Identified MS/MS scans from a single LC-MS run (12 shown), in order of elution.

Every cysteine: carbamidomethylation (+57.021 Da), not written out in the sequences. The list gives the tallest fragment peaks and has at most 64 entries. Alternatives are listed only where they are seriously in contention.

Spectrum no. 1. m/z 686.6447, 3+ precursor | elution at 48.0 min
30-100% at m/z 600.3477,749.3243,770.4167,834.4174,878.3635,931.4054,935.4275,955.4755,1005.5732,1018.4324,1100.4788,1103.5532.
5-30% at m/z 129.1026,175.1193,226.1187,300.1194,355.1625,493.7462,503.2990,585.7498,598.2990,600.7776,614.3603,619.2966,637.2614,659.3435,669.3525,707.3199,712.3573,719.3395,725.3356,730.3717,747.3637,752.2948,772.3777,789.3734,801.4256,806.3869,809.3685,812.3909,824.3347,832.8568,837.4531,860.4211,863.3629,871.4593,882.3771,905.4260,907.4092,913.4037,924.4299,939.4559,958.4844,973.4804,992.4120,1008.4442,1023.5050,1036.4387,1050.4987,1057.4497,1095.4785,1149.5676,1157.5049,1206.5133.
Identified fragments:
m/z 175.1193: y1 +R
m/z 503.2990: y5
m/z 600.3477: y6 +P
m/z 834.4174: y8 +M[Oxidation]S
m/z 749.3243: b7
m/z 878.3635: b8 +E
m/z 1036.4387: b10 +GT
m/z 770.4167: y8-CH4SO
m/z 1018.4324: b10-H2O
m/z 1206.5133: b12-H2O
m/z 1008.4442: a10
Rank 1: GRFESGDEGTSTM[Oxidation]SPSVAAR
Match confidence: high, 90%
PTMs: oxidation on M13 | Intensity explained: 32% | From protein: Toxofilin (toxofilin, Q9NG25) | Observed mass: 2056.912 Da

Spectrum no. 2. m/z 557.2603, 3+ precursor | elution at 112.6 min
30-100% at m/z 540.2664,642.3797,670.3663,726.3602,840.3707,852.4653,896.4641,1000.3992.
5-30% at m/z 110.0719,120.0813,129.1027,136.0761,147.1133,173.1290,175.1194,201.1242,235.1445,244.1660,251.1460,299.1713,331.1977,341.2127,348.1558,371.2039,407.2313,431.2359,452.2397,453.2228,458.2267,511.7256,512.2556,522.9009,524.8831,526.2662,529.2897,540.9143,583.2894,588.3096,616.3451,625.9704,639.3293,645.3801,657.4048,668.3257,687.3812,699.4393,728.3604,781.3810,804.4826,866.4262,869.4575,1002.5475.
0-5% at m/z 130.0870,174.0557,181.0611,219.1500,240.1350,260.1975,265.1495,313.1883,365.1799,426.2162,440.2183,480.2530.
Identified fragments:
m/z 175.1194: y1 +R
m/z 453.2228: y3 +FM
m/z 668.3257: y5 +NT
m/z 840.3707: y7 +DG
m/z 1000.3992: y8 +C
m/z 371.2039: b3 +VRD
m/z 670.3663: b5 +WI
m/z 540.2664: b4-NH3
m/z 120.0813: immonium F
Rank 1: VRDWICDGNTFMR
Match confidence: very high, 99%
PTMs: only the fixed ones | Intensity explained: 28% | From protein: Inner membrane complex protein IMC2A (BN1205_068950, B9Q8E3) | Observed mass: 1668.759 Da

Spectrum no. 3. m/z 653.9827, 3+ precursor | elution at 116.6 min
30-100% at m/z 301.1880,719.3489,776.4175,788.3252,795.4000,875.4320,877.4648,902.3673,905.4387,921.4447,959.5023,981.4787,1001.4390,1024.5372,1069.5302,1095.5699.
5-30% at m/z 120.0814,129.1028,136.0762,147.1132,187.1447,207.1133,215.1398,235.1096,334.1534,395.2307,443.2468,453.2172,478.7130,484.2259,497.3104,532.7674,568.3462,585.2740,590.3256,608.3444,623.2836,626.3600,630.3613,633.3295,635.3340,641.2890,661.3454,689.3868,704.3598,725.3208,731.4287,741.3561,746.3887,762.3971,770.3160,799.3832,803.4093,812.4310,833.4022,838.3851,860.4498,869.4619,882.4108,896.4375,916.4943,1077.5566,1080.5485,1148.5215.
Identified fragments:
m/z 147.1132: y1 +K
m/z 301.1880: y3 +PG
m/z 497.3104: y5 +PV
m/z 626.3600: y6 +E
m/z 812.4310: y7 +W
m/z 959.5023: y8 +F
m/z 453.2172: b4
m/z 641.2890: b6 +ST
m/z 788.3252: b7 +M[Oxidation]
m/z 902.3673: b8 +N
m/z 1001.4390: b9 +V
m/z 1148.5215: b10 +F
m/z 129.1028: y1-H2O
m/z 608.3444: y6-H2O
m/z 795.4000: y7-NH3
m/z 623.2836: b6-H2O
m/z 770.3160: b7-H2O
m/z 120.0814: immonium F
Rank 1: DVTHSTM[Oxidation]NVFWEPVPGK
Match confidence: very high, 99%
PTMs: oxidation on M7 | Intensity explained: 38% | From protein: Collagen alpha-1(XII) chain (COL12A1, Q99715) | Observed mass: 1958.926 Da

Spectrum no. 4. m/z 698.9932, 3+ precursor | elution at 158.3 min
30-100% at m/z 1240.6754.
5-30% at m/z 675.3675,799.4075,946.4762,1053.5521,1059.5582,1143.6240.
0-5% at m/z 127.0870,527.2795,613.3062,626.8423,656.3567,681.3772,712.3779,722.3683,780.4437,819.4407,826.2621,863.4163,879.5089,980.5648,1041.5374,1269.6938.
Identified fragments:
m/z 613.3062: y5
m/z 712.3779: y6 +V
m/z 799.4075: y7 +S
m/z 946.4762: y8 +F
m/z 1059.5582: y9 +L
m/z 1269.6938: y11 +PL
m/z 826.2621: b7
m/z 626.8423: y11-NH3++
Rank 1: ESCGDYNPLLFSVSDVHR
Match confidence: high, 90%
PTMs: only the fixed ones | Intensity explained: 19% | Observed mass: 2093.958 Da

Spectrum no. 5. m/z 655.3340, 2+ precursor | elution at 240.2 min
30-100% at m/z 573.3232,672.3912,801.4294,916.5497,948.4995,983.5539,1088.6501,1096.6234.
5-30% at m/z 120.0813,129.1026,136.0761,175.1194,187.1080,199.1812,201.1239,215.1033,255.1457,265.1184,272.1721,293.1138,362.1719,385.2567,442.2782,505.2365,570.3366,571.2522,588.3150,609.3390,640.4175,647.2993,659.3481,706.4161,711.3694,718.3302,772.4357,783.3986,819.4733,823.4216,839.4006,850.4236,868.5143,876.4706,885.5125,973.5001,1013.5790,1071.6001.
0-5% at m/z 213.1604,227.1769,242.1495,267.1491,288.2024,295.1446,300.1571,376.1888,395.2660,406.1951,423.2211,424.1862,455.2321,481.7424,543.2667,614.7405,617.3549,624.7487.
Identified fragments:
m/z 175.1194: y1 +R
m/z 272.1721: y2 +P
m/z 385.2567: y3 +L
m/z 442.2782: y4 +G
m/z 573.3232: y5 +M
m/z 672.3912: y6 +V
m/z 801.4294: y7 +E
m/z 948.4995: y8 +F
m/z 215.1033: b2 +DV
m/z 362.1719: b3 +F
m/z 255.1457: y2-NH3
m/z 187.1080: a2
m/z 376.1888: int FEV
m/z 424.1862: int FFE
m/z 120.0813: immonium F
Rank 1: DVFFEVMGLPR
Match confidence: very high, 99%
PTMs: none | Intensity explained: 36% | From protein: pyruvate carboxylase (BN1205_032410, V4YQK1) | Observed mass: 1308.653 Da

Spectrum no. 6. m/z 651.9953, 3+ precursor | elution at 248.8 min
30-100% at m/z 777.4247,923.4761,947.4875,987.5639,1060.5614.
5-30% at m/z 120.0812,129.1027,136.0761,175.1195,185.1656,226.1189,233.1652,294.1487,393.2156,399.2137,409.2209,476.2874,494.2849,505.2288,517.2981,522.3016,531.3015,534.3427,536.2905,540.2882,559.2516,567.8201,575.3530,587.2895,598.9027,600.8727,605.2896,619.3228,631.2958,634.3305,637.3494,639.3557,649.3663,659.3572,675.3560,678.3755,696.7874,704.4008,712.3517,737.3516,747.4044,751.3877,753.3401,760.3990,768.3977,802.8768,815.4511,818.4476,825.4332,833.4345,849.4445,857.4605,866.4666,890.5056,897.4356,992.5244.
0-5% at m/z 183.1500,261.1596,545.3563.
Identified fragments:
m/z 294.1487: y2 +M[Oxidation]K
m/z 393.2156: y3 +V
m/z 540.2882: y4 +F
m/z 639.3557: y5 +V
m/z 768.3977: y6 +E
m/z 897.4356: y7 +E
m/z 261.1596: b2 +LF
m/z 536.2905: b4 +FQ
m/z 129.1027: y1-H2O
m/z 476.2874: y4-CH4SO
m/z 575.3530: y5-CH4SO
m/z 704.4008: y6-CH4SO
m/z 619.3228: b5-H2O
m/z 233.1652: a2
m/z 120.0812: immonium F
m/z 136.0761: immonium Y
Rank 1: LFFQTYGTVEEVFVM[Oxidation]K
Match confidence: very high, 99%
PTMs: oxidation on M15 | Intensity explained: 21% | From protein: RNA recognition motif domain-containing protein (BN1205_015220, B9PGV5) | Observed mass: 1952.964 Da

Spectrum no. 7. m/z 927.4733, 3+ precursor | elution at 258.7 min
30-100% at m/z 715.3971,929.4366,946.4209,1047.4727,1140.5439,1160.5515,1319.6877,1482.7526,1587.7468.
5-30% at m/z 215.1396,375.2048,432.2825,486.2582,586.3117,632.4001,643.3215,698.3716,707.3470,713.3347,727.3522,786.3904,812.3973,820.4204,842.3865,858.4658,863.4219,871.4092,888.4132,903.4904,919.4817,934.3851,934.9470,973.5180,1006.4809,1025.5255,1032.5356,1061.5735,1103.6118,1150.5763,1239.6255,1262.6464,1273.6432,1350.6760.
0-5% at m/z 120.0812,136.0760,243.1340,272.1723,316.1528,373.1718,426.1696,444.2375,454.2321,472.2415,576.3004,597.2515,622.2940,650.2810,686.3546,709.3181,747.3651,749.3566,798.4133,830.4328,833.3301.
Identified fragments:
m/z 432.2825: y4
m/z 632.4001: y6 +TV
m/z 1061.5735: y10
m/z 1319.6877: y14
m/z 1482.7526: y15 +Y
m/z 316.1528: b3 +ISD
m/z 486.2582: b5 +VA
m/z 727.3522: b7-H2O
m/z 136.0760: immonium Y
Rank 1: ISDVAVCLLQQAYGGGSSDNITVLATK
Match confidence: high, 90%
PTMs: only the fixed ones | Intensity explained: 15% | Observed mass: 2779.398 Da

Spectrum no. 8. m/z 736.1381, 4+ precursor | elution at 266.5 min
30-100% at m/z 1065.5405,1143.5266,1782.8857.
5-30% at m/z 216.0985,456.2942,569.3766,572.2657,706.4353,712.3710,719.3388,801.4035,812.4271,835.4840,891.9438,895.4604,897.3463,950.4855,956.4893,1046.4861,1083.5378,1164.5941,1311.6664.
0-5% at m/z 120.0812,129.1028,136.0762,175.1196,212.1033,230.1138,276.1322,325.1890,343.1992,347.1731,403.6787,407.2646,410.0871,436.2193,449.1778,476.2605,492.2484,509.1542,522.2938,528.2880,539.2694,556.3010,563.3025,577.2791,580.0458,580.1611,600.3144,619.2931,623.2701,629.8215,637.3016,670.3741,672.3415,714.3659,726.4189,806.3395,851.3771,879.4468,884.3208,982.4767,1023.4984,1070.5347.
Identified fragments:
m/z 175.1196: y1 +R
m/z 456.2942: y4 +PAL
m/z 569.3766: y5 +L
m/z 706.4353: y6 +H
m/z 835.4840: y7 +E
m/z 1065.5405: y9 +DD
m/z 1164.5941: y10 +V
m/z 1311.6664: y11 +F
m/z 1782.8857: y15
m/z 891.9438: y15++
m/z 1070.5347: y19++
m/z 230.1138: b3 +GTA
m/z 343.1992: b4 +L
m/z 212.1033: b3-H2O
m/z 325.1890: b4-H2O
m/z 600.3144: b6-H2O
m/z 672.3415: b7-NH3
m/z 670.3741: b14-H2O++
m/z 276.1322: int FQ
m/z 347.1731: int FQA
m/z 619.2931: int PTCIF
m/z 120.0812: immonium F
Rank 1: GTALFQAISAAKPTCIFVDDEHLPALR
Match confidence: high, 90%
PTMs: only the fixed ones | Intensity explained: 42% | From protein: AMP-binding enzyme (BN1205_065730, V4ZEZ5) | Observed mass: 2940.523 Da

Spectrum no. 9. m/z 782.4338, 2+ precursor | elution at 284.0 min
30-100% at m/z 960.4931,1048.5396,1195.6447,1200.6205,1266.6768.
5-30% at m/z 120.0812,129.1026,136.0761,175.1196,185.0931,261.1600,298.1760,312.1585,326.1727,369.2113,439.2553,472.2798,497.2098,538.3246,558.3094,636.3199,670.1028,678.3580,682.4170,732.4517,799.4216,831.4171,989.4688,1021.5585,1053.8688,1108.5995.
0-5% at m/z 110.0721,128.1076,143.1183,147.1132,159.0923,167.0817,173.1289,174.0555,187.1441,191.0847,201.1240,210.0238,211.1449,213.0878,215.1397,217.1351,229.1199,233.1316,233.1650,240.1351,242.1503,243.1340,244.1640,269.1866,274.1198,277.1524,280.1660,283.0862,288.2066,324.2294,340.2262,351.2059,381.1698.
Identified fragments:
m/z 175.1196: y1 +R
m/z 732.4517: y6
m/z 1108.5995: y10
m/z 1195.6447: y11 +S
m/z 1266.6768: y12 +A
m/z 185.0931: b2 +SP
m/z 298.1760: b3 +L
m/z 369.2113: b4 +A
m/z 167.0817: b2-H2O
m/z 280.1660: b3-H2O
m/z 351.2059: b4-H2O
m/z 120.0812: immonium F
Rank 1: SPLASSAAFPLSLFR
Match confidence: high, 90%
PTMs: none | Intensity explained: 36% | From protein: ABC transporter protein, putative (BN1205_011500, V4ZBS8) | Observed mass: 1562.853 Da

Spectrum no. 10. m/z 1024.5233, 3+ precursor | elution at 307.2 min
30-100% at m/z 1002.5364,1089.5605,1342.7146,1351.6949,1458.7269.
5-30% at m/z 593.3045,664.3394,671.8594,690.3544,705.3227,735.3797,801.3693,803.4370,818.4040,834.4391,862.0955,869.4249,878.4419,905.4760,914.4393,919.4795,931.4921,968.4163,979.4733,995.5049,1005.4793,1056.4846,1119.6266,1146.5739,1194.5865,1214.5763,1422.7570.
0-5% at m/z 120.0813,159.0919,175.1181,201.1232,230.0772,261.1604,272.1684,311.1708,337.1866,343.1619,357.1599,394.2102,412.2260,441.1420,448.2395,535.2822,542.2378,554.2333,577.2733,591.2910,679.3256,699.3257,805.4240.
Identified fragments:
m/z 175.1181: y1 +R
m/z 448.2395: y3 +CI
m/z 577.2733: y4 +E
m/z 690.3544: y5 +L
m/z 803.4370: y6 +L
m/z 1146.5739: y9 +SQQ
m/z 1342.7146: y11 +PV
m/z 671.8594: y11++
m/z 230.0772: b2 +DN
m/z 343.1619: b3 +I
m/z 705.3227: b6 +YQA
m/z 818.4040: b7 +L
m/z 931.4921: b8 +I
m/z 801.3693: b7-NH3
m/z 357.1599: int VCP
Rank 1: DNIYQALIQVCPVSQPVSQQLLECIR
Match confidence: high, 90%
PTMs: only the fixed ones | Intensity explained: 34% | From protein: Importin-beta N-terminal domain-containing protein (BN1205_063990, V4ZJA7) | Observed mass: 3070.548 Da
Likely co-fragmented peptide: LPEEWSQWLGGSSWPGYVRPLPPAAIESPAVAAPAYSR [z=4] - y5 593.3045, y6 664.3394, y7 735.3797, y10 1002.5364, b8 1056.4846

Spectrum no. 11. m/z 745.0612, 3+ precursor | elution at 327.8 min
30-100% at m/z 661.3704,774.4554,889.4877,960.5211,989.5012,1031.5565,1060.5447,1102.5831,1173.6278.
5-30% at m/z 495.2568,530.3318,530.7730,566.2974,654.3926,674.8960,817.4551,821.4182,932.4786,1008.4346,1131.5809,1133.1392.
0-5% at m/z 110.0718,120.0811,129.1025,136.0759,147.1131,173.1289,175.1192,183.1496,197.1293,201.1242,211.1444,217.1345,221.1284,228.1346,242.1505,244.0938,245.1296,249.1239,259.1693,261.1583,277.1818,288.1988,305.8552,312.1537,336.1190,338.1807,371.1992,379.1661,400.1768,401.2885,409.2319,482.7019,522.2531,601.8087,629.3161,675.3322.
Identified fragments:
m/z 175.1192: y1 +R
m/z 288.1988: y2 +L
m/z 401.2885: y3 +I
m/z 530.3318: y4 +E
m/z 661.3704: y5 +M
m/z 774.4554: y6 +I
m/z 889.4877: y7 +D
m/z 960.5211: y8 +A
m/z 1031.5565: y9 +A
m/z 1102.5831: y10 +A
m/z 1173.6278: y11 +A
m/z 654.3926: b6
m/z 817.4551: b7 +Y
m/z 409.2319: b7++
m/z 932.4786: b8 +D
m/z 989.5012: b9 +G
m/z 495.2568: b9++
m/z 1060.5447: b10 +A
m/z 530.7730: b10++
m/z 1131.5809: b11 +A
m/z 566.2974: b11++
m/z 601.8087: b12++ +A
m/z 338.1807: b3-NH3
m/z 522.2531: b10-NH3++
m/z 173.1289: int SL-CO
m/z 197.1293: int PV
m/z 201.1242: int SL
m/z 244.0938: int DGA
m/z 245.1296: int IM
m/z 336.1190: int YDG
m/z 675.3322: int PVSLYD
m/z 136.0759: immonium Y
Rank 1: TRPVSLYDGAAAAADIMEILR
Match confidence: very high, 99%
PTMs: none | Intensity explained: 90% | From protein: RNA recognition motif-containing protein (BN1205_032080, B9QGP7) | Observed mass: 2232.162 Da

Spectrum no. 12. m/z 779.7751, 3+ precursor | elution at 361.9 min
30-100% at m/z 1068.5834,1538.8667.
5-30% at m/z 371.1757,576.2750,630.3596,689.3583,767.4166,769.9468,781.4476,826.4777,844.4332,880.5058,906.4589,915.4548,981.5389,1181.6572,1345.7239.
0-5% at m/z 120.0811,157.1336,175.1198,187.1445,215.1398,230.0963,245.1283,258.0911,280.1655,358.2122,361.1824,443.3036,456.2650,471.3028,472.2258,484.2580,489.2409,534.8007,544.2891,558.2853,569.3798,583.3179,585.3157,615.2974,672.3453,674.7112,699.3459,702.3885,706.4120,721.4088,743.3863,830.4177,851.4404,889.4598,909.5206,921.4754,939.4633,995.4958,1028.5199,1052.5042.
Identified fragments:
m/z 175.1198: y1 +R
m/z 630.3596: y6
m/z 767.4166: y7 +H
m/z 880.5058: y8 +L
m/z 981.5389: y9 +T
m/z 1068.5834: y10 +S
m/z 534.8007: y10++
m/z 1181.6572: y11 +L
m/z 721.4088: y13++ +FL
m/z 1538.8667: y14 +P
m/z 769.9468: y14++
m/z 826.4777: y15++ +L
m/z 674.7112: y18+++ +PCL
m/z 215.1398: b2 +TL
m/z 187.1445: a2
m/z 230.0963: int PC-CO
m/z 245.1283: int PF
m/z 258.0911: int PC
m/z 358.2122: int LPF
m/z 371.1757: int PCL
m/z 472.2258: int LTPC
m/z 484.2580: int PCLL
m/z 120.0811: immonium F
Rank 1: TLTPCLLPFLLSTLHPTSAVR
Match confidence: very high, 99%
PTMs: only the fixed ones | Intensity explained: 72% | From protein: HEAT repeat-containing protein 1 (BN1205_095120, B6KAG9) | Observed mass: 2336.303 Da

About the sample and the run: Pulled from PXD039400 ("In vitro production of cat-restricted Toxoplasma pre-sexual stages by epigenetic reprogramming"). The study's record names Homo sapiens and Toxoplasma gondii RH. Infected human fibroblasts were lysed in cell lysis buffer. Proteins were stacked on a NuPAGE gel and digested in-gel with trypsin. NanoLC-MS/MS used a 200 cm µPAC column, a 360-min gradient and a Q Exactive HF. Experimental condition: strain: RH AP2XII-1 mAID / AP2XI-2 mAID; material: infected human foreskin fibroblast cells; genotype: AP2XII-1 and AP2XI-2 conditional double knockdown (auxin-inducible degron); treatment: indole-3-acetic acid (AP2 depletion); time: 48 h; medium: DMEM with 10% fetal bovine serum. Enzymatic digestion was performed using trypsin. The experiment used Q Exactive HF as its mass spectrometer.